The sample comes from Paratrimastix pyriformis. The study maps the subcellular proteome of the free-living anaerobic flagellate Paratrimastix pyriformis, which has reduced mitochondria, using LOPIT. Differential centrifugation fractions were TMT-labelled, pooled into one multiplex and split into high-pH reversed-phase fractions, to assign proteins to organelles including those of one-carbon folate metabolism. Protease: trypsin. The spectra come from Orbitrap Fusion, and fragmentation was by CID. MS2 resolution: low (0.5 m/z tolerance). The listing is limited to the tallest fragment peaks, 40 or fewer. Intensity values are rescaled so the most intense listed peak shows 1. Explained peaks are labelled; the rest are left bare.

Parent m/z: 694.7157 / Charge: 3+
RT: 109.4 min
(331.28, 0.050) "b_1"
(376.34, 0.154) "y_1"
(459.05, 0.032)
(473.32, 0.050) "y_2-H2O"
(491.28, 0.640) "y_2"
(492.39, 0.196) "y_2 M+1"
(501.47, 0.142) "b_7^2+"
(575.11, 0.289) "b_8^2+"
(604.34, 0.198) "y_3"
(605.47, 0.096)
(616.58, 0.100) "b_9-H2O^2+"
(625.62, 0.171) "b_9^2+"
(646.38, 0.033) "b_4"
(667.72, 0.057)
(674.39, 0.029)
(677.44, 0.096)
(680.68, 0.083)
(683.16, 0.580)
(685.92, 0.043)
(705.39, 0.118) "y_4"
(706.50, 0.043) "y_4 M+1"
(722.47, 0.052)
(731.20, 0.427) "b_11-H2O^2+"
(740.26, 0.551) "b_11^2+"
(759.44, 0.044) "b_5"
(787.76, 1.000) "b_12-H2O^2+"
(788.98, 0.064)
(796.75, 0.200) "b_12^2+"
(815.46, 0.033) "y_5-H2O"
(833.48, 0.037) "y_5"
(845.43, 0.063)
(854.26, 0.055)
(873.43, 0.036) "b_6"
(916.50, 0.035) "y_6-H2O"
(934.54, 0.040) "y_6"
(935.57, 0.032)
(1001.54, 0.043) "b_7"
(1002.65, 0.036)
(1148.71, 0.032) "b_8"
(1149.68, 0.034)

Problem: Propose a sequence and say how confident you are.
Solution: (+229.16)-TPAM(+15.99)INQFTQTLDK(+229.16)
ID confidence: near certain, 99%
Alternatives: none in contention

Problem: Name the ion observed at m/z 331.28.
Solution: The ion b_1 accounts for m/z 331.28: the first residue (T), charge 1+.

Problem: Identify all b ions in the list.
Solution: b1, b4, b5, b6, b7, b8, b9, b11 and b12.

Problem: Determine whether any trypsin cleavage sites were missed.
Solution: None present.

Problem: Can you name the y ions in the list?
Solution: y1, y2, y3, y4, y5 and y6.